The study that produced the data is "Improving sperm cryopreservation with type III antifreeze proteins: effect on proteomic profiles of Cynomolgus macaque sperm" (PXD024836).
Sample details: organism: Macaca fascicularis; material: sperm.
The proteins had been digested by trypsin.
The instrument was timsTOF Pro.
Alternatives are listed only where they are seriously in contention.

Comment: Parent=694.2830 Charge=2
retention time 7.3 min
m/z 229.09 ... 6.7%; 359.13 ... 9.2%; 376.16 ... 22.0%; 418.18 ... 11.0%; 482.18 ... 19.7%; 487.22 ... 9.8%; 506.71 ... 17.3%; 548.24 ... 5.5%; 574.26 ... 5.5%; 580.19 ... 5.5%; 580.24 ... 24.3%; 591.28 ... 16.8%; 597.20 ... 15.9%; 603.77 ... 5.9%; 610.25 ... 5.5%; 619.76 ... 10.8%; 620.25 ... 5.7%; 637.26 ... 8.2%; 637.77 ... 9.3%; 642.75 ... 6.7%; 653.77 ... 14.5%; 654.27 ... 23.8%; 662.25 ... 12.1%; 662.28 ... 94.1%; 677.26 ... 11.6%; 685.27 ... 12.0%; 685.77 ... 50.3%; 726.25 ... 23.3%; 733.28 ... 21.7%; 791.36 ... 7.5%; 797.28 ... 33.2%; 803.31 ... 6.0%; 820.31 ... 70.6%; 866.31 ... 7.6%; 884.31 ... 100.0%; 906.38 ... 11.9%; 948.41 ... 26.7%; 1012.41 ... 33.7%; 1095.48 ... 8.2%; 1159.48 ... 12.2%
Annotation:
482.18: y3 +C[+57.0215]M[+15.9949]R
597.20: y4 +D
726.25: y5 +E
797.28: y6 +A
884.31: y7 +S
1012.41: y8 +K
506.71: y8²⁺
1159.48: y9 +F
580.24: y9²⁺
637.26: y10²⁺ +N
229.09: b2 +NN
376.16: b3 +F
591.28: b5 +KS
791.36: b7 +AE
906.38: b8 +D
418.18: y3-CH4SO
662.25: y5-CH4SO
733.28: y6-CH4SO
820.31: y7-CH4SO
866.31: y7-H2O
948.41: y8-CH4SO
1095.48: y9-CH4SO
548.24: y9-CH4SO²⁺
359.13: b3-NH3
487.22: b4-NH3
574.26: b5-NH3
662.28: precursor-CH4SO²⁺
685.27: precursor-H2O²⁺
685.77: precursor-NH3²⁺
637.77: y10²⁺+i
Shortlist:
  NNFKSAEDC[+57.0215]M[+15.9949]R: 0.99
Chemical formula: C54H86N18O21S2 | Precursor mass error: -10.2 ppm | Intensity explained: 88% | Neutral mass: 1386.551 Da | Order not shown by the fragments: C9-R11